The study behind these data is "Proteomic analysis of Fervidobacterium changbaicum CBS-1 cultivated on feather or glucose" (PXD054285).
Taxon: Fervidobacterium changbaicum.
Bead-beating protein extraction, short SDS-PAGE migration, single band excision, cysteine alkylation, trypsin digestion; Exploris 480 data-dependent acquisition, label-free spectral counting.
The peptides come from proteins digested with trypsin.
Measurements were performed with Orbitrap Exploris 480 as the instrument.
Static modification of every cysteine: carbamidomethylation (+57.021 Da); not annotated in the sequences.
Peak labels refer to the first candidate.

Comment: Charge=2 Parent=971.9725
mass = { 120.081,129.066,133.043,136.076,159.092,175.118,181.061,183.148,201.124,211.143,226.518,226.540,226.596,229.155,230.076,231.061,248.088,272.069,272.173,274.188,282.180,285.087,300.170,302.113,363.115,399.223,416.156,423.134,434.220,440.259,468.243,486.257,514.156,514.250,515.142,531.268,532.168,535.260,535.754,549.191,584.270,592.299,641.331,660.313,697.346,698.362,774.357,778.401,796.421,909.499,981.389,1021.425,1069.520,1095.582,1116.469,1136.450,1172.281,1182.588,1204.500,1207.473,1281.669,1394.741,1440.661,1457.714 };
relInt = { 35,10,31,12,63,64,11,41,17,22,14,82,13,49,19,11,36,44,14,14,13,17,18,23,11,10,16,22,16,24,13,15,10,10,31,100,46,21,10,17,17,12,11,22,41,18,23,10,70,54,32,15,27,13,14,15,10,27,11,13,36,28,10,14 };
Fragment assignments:
  159.092 immonium W
  532.168 y4-NH3
  1281.669 b13
  248.088 y2
  1394.741 b14
  1069.520 b11
  1182.588 b12
  535.260 b11²⁺
  230.076 y2-H2O
  549.191 y4
  584.270 internal PGKDAD
  416.156 internal WDN
  486.257 b5
  1457.714 y13
  468.243 b5-H2O
  363.115 y3
  231.061 y2-NH3
  641.331 b13²⁺
  399.223 internal ADIV
  1440.661 y13-NH3
Likeliest peptide: VGSLEPGKDADIVIWDND [90%]
Chemical formula: C85H131N21O31 | Precursor mass error: -0.8 ppm | Intensity explained: 28% | Cleavages seen: 7 of 17 | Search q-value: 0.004 | Taxon: Fervidobacterium changbaicum | Measured neutral mass: 1941.930 Da | Peptide ends: one end was not made by the enzyme | Order not shown by the fragments: V1-E5, P6-D11, N17-D18